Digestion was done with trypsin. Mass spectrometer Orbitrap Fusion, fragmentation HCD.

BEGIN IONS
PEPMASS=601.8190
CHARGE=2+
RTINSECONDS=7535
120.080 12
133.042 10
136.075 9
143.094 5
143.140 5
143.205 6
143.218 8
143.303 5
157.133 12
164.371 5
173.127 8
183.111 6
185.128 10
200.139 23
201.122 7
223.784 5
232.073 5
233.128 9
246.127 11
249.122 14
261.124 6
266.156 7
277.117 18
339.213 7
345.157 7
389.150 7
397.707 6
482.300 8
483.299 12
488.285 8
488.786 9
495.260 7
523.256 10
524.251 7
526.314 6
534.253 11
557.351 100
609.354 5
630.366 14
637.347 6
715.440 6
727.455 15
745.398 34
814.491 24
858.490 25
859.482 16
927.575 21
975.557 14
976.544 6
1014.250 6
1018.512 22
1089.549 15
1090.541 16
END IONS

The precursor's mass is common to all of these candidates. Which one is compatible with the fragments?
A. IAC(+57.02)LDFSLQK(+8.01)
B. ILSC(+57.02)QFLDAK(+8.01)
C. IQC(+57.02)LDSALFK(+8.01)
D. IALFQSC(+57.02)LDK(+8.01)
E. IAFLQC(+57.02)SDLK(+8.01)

A, sequence IAC(+57.02)LDFSLQK(+8.01).

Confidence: 99%
Peak identities: 483.299 y(4)+ | 630.366 y(5)+ | 745.398 y(6)+ | 858.490 y(7)+ | 1018.512 y(8)+ | 1089.549 y(9)+ | 185.128 b(2)+ | 345.157 b(3)+ | 266.156 y(2)-NH3+ | 157.133 a(2)+ | 389.150 internal-C(+57.02)LD | 120.080 immonium F | 133.042 immonium C(cam)